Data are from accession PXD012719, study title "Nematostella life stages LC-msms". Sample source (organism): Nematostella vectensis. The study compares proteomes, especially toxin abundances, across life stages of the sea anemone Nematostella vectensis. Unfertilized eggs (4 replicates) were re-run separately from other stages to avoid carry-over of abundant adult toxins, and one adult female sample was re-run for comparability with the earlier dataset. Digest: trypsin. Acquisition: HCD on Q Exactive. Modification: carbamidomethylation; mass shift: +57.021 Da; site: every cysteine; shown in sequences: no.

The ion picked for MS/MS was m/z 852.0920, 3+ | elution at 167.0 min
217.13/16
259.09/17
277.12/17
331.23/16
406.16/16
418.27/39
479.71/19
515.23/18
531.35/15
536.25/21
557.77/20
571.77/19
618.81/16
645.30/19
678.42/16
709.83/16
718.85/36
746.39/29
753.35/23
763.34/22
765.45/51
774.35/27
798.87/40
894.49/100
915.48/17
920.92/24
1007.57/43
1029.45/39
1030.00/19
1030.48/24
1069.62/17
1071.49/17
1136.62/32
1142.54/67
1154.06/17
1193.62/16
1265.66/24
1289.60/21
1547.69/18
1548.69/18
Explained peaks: 894.49 = y8, 1142.54 = b10, 765.45 = y7, 1007.57 = y9, 1029.45 = b9, 418.27 = y4, 1136.62 = y10, 774.35 = b13++, 1265.66 = y11, 753.35 = b7-H2O, 1289.60 = b11, 571.77 = b10++, 645.30 = b11++, 1548.69 = b13 iso1, 515.23 = b9++, 1547.69 = b13, 277.12 = internal FE, 259.09 = internal EE, 406.16 = internal FEE, 678.42 = y6, 709.83 = b12++, 331.23 = y3, 531.35 = y5
Candidate peptides:
1. APTDTREEELFEEIESFISALK | 0.99
Calculated monoisotopic mass: 2553.2486 Da; Share of listed intensity explained: 64%; Bond coverage: 11 of 21; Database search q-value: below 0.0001; Source protein: Translation initiation factor eIF2B subunit beta (NEMVEDRAFT_v1g240614, A7RTR4); Protein positions: 2-23; Stretches of unproven order: A1-E9, A20-K22